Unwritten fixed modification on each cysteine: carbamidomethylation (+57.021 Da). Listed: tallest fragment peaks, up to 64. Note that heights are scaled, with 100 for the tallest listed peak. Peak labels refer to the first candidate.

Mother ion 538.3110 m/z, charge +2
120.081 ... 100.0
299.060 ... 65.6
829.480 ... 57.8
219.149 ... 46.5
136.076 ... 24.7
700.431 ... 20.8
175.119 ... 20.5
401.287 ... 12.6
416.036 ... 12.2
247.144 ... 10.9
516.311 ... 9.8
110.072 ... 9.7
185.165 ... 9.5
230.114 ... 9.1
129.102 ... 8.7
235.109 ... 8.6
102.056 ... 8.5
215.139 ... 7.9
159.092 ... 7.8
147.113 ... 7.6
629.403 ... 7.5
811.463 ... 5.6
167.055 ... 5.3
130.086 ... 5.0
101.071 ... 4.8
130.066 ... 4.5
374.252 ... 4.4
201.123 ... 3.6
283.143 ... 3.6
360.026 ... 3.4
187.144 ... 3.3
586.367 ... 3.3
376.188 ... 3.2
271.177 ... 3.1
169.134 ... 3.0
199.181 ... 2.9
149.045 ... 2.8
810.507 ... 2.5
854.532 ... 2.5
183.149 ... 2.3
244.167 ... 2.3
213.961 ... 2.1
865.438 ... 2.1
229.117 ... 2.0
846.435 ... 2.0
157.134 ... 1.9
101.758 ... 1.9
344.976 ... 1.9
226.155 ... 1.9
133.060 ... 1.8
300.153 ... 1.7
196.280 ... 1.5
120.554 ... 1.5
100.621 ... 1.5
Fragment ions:
102.056 immonium E
120.081 immonium F
175.119 y1
201.123 int. VE-CO
219.149 a2
229.117 int. VE
247.144 b2
271.177 y2-NH3
376.188 b3
401.287 y3
516.311 y4
629.403 y5
700.431 y6
811.463 y7-H2O
829.480 y7
Call: FVEAIDLLR (very high)
Calculated monoisotopic mass: 1074.6073 Da
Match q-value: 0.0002
Protein: Uncharacterized protein (Tb11.02.4390, Q385B5)
Position in protein: 498-506
Taxon: Trypanosoma brucei
Residues whose order the peaks leave open: F1-V2

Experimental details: The material is from Trypanosoma brucei. Experimental condition: material: cells; time: bloodstream form. The digesting enzyme was trypsin. MS used: Q Exactive. Where isotope peaks gave a fragment's charge, it was converted to its singly charged m/z.